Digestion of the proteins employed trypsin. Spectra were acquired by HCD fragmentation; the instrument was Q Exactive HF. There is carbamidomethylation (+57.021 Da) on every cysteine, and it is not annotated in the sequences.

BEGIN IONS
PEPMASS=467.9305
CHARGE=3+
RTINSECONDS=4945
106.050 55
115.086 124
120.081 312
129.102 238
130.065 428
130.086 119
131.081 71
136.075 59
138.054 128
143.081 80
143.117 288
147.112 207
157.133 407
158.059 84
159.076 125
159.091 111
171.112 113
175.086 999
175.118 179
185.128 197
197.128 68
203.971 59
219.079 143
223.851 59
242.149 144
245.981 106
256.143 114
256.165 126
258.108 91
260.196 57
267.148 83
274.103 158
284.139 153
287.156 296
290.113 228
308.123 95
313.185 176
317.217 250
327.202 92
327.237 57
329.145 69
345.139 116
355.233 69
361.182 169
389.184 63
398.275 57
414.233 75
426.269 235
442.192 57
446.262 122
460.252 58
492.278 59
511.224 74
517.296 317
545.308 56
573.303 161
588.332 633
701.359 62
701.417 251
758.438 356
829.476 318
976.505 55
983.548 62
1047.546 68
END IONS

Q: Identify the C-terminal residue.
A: Lysine, written K.

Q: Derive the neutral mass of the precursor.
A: 1400.770 Da, found by subtracting 1.00728 from the m/z and multiplying the difference by 3.

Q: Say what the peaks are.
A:
147.112 → y(1) +K
260.196 → y(2) +L
317.217 → y(3) +G
446.262 → y(4) +E
517.296 → y(5) +A
588.332 → y(6) +A
701.417 → y(7) +L
758.438 → y(8) +G
829.476 → y(9) +A
976.505 → y(10) +M[Oxidation]
1047.546 → y(11) +A
185.128 → b(2) +LA
256.165 → b(3) +A
355.233 → b(4) +V
426.269 → b(5) +A
573.303 → b(6) +M[Oxidation]
701.359 → b(8) +AG
129.102 → y(1)-H2O
130.086 → y(1)-NH3
983.548 → y(11)-CH4SO
157.133 → a(2)
327.237 → a(4)
398.275 → a(5)
545.308 → a(6)
242.149 → int. AAV
258.108 → int. AEG
313.185 → int. AAVA
329.145 → int. AAEG
389.184 → int. AVAM[Oxidation]

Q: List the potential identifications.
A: LAAVAM[Oxidation]AGLAAEGLK, near certain, 99%

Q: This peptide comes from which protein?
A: (thale cress) hypothetical protein (AN1_LOCUS8576, A0A5S9X0A3, Arabidopsis thaliana), residues 243 to 257; the same sequence is also encoded elsewhere (other genes: 3).

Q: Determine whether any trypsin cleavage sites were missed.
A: None were missed.